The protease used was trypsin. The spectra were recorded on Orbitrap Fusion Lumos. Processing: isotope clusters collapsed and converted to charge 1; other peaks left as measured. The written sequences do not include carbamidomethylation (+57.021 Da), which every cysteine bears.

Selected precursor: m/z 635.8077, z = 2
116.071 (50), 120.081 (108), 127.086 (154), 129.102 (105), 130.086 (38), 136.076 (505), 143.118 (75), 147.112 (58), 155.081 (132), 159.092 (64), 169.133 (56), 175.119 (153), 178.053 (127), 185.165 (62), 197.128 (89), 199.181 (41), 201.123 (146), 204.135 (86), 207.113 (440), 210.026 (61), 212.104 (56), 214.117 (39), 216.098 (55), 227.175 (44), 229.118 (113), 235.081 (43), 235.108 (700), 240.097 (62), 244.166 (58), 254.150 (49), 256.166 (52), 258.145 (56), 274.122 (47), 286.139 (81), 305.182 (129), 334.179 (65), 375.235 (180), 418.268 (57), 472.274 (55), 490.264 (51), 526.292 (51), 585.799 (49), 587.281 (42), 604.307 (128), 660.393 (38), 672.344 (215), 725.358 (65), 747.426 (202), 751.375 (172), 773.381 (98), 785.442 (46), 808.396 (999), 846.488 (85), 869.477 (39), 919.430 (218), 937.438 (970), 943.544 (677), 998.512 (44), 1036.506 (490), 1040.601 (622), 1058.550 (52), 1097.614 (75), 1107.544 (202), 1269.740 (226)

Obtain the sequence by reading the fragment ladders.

A neutral mass of 1269.601 Da follows from the precursor at m/z 635.8077 with charge 2+.

y ions, from the C-terminus, starting at water plus a proton (19.018):
y1 175.119: +156.101 = R
y3 375.235: +200.116 = a gap (could be L/I + S, or T + V, in either order)
y4 490.264: +115.029 = D
y5 604.307: +114.043 = N
y6 751.375: +147.068 = F
y7 808.396: +57.021 = G
y8 937.438: +129.042 = E
y9 1036.506: +99.068 = V
y10 1107.544: +71.038 = A
Subtracting the last y ion from MH+: 163.06 = Y

b series, reading in from the N-terminus, initial value a proton (1.007):
b2 235.108: +234.101 = a gap (could be A + Y, or F + S, or H + P, in either order)
b3 334.179: +99.071 = V

Sequence with mass gaps: YAVEGFND<200.116>R.

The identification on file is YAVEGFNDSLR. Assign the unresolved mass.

- SL: calculated 200.116, observed 200.116
Total: 1269.599 Da calculated, 1269.601 Da from the precursor.

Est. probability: 99%
Assigned peaks: y1+ at 175.119, y3+ at 375.235, y4+ at 490.264, y5+ at 604.307, y6+ at 751.375, y7+ at 808.396, y8+ at 937.438, y9+ at 1036.506, y10+ at 1107.544, b2+ at 235.108, b3+ at 334.179, y5-NH3+ at 587.281, y8-H2O+ at 919.430, a2+ at 207.113, int SL at 201.123, int VE at 229.118, int VEG at 286.139, imm. F at 120.081, imm. Y at 136.076